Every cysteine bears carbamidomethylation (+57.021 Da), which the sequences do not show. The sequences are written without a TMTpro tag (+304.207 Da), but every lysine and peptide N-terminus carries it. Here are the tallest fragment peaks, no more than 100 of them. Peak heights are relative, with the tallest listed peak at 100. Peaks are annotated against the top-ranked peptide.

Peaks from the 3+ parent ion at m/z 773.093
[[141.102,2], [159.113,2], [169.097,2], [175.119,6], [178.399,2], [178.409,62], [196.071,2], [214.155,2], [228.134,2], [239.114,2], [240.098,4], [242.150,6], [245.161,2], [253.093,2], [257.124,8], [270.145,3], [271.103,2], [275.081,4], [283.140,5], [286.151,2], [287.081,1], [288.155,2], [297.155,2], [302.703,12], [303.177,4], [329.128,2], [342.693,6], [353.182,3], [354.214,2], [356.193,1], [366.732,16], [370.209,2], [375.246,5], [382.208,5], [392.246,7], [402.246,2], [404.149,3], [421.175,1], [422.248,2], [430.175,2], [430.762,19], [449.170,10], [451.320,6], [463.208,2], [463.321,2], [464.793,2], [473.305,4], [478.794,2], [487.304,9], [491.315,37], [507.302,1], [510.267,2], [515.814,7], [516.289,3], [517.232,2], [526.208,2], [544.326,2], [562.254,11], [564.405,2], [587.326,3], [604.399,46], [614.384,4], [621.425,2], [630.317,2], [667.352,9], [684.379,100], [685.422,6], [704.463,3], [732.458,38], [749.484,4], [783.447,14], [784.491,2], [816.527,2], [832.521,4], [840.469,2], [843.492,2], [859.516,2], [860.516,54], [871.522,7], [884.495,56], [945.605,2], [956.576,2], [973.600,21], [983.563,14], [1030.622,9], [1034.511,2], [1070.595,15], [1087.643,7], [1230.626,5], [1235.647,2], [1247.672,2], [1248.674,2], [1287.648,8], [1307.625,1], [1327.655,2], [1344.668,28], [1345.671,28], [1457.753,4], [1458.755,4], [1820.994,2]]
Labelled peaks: 175.119 y1 +R | 303.177 y2 +Q | 402.246 y3 +V | 516.289 y4 +N | 587.326 y5 +A | 684.379 y6 +P | 342.693 y6(2+) | 783.447 y7 +V | 884.495 y8 +T | 983.563 y9 +V | 1070.595 y10 +S | 1230.626 y11 +C | 1287.648 y12 +G | 1344.668 y13 +G | 1457.753 y14 +I | 392.246 b1 +S | 491.315 b2 +V | 604.399 b3 +L | 732.458 b4 +Q | 860.516 b5 +Q | 973.600 b6 +I | 1030.622 b7 +G | 1087.643 b8 +G | 1247.672 b9 +C | 286.151 y2-17 | 667.352 y6-17 | 473.305 b2-18 | 843.492 b5-17 | 956.576 b6-17 | 463.321 a2 | 704.463 a4 | 832.521 a5 | 945.605 a6 | 141.102 PA-28 internal | 169.097 PA internal | 214.155 LQ-28 internal | 228.134 VQ internal | 242.150 LQ internal | 257.124 QQ internal | 270.145 SVT-18 internal | 275.081 GGC internal | 283.140 PAN internal | 288.155 SVT internal | 356.193 QIGG internal | 370.209 LQQ internal | 382.208 VPAN internal | 510.267 PANVQ internal | 1248.674 b9 isotope | 1345.671 y13 isotope | 1458.755 y14 isotope
Matches: {"SVLQQIGGCSVTVPANVQR": 0.99}
Mods: only the fixed ones
Formula: C92[13C]7H170N28[15N]2O31S
Theoretical neutral mass: 2316.2545 Da
Bond coverage: 18 of 18
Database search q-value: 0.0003
Precursor neutral mass: 2316.257 Da
Peptide ends: one end was not made by the enzyme

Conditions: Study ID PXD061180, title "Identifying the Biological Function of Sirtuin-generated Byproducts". Derived from Homo sapiens. Sample conditions: strain: HCT116; material: cell lysate; extract: soluble fraction after 48-58 °C heat gradient; multiplexed treatments: water control, O-acetyl-ADP-ribose, ADP-ribose, nicotinamide, NAD, AMP (1 mM each). Digestion of the proteins employed trypsin. Instrument = Orbitrap Fusion Lumos; fragmentation = HCD.